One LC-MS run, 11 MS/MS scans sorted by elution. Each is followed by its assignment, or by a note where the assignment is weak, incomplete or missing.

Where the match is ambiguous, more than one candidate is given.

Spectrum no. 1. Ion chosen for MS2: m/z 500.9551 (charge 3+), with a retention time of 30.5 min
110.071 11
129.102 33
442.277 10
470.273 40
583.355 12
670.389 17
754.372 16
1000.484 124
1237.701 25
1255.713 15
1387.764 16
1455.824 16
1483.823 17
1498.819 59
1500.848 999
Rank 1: RLAELSKSNKQNL (high, 90%)
Calculated monoisotopic mass: 1499.8420 Da; Matched intensity: 79%; Species: Homo sapiens; Stretches of unproven order: R1-E4, K7-Q11, N12-L13
Fragment matches:
b4	470.273
b5	583.355
b6	670.389
b11	1255.713
b11-H2O	1237.701
a4	442.277
parent	1500.848

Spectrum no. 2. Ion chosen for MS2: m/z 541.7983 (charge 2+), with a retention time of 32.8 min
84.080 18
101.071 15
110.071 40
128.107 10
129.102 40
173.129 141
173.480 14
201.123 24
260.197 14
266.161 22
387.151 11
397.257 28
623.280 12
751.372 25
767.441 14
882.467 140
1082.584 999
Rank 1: TVDAEAVHKL (high, 90%)
Calculated monoisotopic mass: 1081.5768 Da; Matched intensity: 91%; Species: Homo sapiens; Stretches of unproven order: T1-V2, A4-V7, K9-L10
Fragment matches:
y2	260.197
y3	397.257
y7	767.441
y8	882.467
b2	201.123
a2	173.129
parent	1082.584
internal DAEA	387.151
imm K-NH3	84.080
imm H	110.071

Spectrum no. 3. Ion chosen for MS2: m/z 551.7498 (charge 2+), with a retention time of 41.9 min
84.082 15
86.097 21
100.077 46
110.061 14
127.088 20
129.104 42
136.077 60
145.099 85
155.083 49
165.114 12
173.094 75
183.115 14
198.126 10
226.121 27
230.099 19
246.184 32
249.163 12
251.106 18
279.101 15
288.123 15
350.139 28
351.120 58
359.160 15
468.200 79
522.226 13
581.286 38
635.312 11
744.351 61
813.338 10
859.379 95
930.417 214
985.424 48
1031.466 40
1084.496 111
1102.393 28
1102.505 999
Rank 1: ATAEEEVAEGP (low, 40%); alternatively another sequence or form (low, 60%)
Fragment matches:
y8	859.379
y10	1031.466
b2	173.094
b9	930.417
b2-H2O	155.083
b3-H2O	226.121
a2	145.099

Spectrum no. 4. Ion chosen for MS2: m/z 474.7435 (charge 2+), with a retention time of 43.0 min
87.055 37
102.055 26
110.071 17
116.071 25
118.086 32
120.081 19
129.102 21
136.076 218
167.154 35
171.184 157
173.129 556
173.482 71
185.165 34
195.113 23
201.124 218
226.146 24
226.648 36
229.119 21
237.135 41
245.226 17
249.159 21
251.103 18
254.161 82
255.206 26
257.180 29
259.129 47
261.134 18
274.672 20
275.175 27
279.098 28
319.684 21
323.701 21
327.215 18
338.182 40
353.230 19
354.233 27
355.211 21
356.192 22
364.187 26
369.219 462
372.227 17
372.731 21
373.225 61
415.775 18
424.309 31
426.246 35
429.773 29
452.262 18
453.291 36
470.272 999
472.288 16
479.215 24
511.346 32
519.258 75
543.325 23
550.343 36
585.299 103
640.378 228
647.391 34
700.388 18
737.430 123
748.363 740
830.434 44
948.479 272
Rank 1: SLYDPRTP (high, 90%)
Calculated monoisotopic mass: 947.4712 Da; Matched intensity: 60%; Species: Homo sapiens; Stretches of unproven order: S1-L2, P5-T7
Fragment matches:
y1	116.071
y4	470.272
y5	585.299
y6	748.363
b2	201.124
b3	364.187
b4	479.215
y3-H2O	355.211
y3-NH3	356.192
y4-H2O	452.262
a2	173.129
parent	948.479
internal YD-CO	251.103
internal PR	254.161
internal YD	279.098
imm Y	136.076

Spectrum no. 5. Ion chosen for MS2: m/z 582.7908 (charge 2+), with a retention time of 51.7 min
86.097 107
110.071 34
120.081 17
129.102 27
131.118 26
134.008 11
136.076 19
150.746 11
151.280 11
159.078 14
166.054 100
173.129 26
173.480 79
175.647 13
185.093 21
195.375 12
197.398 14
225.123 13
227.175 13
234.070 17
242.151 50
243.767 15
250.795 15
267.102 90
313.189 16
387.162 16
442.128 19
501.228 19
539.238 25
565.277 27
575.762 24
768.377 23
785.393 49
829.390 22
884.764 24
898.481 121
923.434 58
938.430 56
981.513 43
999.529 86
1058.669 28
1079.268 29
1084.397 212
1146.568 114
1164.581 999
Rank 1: LQATHSFLTM[Oxidation] (high, 95%)
Calculated monoisotopic mass: 1163.5645 Da; Matched intensity: 65%; Species: Homo sapiens; Stretches of unproven order: L1-Q2, T4-F7
Fragment matches:
y1	166.054
y2	267.102
y8	923.434
b2	242.151
b3	313.189
b7	785.393
b8	898.481
b9	999.529
b2-NH3	225.123
b7-NH3	768.377
b9-H2O	981.513
parent	1164.581
imm L/I	86.097
imm H	110.071
imm F	120.081

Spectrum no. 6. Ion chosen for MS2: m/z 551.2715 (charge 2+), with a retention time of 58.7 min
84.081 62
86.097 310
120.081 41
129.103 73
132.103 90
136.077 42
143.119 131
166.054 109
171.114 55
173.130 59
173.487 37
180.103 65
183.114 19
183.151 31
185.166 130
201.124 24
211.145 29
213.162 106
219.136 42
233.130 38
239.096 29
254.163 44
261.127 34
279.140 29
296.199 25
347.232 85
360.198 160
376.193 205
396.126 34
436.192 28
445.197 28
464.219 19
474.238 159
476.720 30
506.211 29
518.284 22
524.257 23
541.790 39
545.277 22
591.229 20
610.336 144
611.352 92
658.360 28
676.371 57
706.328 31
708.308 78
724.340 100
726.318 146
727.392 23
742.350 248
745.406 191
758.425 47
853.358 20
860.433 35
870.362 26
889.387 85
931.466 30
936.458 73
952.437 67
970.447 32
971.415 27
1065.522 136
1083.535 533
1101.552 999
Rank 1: no peptide assigned

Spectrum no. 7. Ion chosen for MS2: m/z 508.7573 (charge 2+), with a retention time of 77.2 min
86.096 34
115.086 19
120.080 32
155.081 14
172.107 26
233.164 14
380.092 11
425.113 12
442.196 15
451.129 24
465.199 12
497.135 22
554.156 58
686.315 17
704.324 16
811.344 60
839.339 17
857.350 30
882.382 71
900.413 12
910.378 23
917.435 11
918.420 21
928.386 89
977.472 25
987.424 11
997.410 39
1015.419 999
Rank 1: no peptide assigned

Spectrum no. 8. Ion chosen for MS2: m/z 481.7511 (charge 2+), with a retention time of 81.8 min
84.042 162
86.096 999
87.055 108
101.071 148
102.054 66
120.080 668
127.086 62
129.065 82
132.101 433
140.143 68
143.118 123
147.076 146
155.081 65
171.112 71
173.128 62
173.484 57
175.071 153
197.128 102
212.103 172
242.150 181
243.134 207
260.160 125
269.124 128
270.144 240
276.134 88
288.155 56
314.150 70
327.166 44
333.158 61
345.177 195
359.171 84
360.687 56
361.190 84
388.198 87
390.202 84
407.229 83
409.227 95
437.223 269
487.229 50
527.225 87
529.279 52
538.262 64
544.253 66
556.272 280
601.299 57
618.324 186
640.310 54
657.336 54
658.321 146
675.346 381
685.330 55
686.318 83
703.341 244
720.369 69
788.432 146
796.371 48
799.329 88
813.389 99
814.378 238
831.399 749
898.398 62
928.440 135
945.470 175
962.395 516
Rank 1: GIANFAEQI (moderate, 75%); alternatively TVSNGPFLQ (very low, 5%); alternatively another sequence or form (very low, 20%)
More than one peptide fits the precursor and some of the fragments.
Fragment matches, assuming the first:
y1	132.101
y2	260.160
b2	171.112
b3	242.150
b7	703.341
b8	831.399
y2-NH3	243.134
b7-H2O	685.330
b7-NH3	686.318
b8-H2O	813.389
b8-NH3	814.378
a2	143.118
a7	675.346
internal ANF	333.158
imm L/I	86.096
imm N	87.055
imm Q	101.071
imm E	102.054
imm F	120.080

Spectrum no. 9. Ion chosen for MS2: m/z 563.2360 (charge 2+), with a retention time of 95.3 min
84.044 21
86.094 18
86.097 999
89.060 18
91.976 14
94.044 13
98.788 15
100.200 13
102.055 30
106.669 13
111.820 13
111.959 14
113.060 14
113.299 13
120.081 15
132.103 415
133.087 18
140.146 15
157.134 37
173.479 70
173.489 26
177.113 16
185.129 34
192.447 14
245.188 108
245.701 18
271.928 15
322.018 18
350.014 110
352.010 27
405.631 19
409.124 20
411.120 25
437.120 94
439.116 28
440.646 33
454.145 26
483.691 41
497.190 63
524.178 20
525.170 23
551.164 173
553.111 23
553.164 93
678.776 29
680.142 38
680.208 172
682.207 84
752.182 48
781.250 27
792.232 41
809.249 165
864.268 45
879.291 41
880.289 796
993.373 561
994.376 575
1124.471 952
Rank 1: unknown

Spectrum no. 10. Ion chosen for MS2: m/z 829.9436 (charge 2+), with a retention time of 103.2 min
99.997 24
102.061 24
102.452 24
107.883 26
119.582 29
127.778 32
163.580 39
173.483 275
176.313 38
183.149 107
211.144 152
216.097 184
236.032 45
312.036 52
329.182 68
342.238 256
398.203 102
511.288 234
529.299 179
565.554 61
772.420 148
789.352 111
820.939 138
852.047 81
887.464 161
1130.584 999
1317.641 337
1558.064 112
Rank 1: SQLSLPNFGSTGQPLI (high, 90%)
Calculated monoisotopic mass: 1657.8675 Da; Matched intensity: 76%; Species: Homo sapiens; Stretches of unproven order: S1-Q2, S4-L5, P6-F8, G9-Q13, P14-I16
Fragment matches:
y3	342.238
y8	772.420
y11	1130.584
b2	216.097
b3	329.182
b5	529.299
b8	887.464
b13	1317.641
b4-H2O	398.203
b5-H2O	511.288
parent-H2O++	820.939
internal LP-CO	183.149
internal LP	211.144

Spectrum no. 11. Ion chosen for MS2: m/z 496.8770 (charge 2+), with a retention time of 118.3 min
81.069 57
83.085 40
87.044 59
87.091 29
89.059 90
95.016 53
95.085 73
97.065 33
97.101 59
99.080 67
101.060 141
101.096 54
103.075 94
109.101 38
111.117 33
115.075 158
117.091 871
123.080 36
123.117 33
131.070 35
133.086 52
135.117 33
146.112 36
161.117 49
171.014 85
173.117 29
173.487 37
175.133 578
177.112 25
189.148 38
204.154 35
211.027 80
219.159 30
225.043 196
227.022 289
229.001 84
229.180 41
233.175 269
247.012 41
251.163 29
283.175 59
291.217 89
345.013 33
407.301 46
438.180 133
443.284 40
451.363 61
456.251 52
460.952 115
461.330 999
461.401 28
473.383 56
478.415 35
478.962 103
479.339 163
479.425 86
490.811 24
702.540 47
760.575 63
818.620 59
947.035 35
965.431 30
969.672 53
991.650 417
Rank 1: unidentified

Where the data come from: This sample is of Homo sapiens origin. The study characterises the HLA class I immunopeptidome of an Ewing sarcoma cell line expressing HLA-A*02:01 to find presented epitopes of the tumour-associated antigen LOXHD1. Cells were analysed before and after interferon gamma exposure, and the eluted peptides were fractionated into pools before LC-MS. Enzyme field: none; sample not digested. Instrument used: Orbitrap Fusion.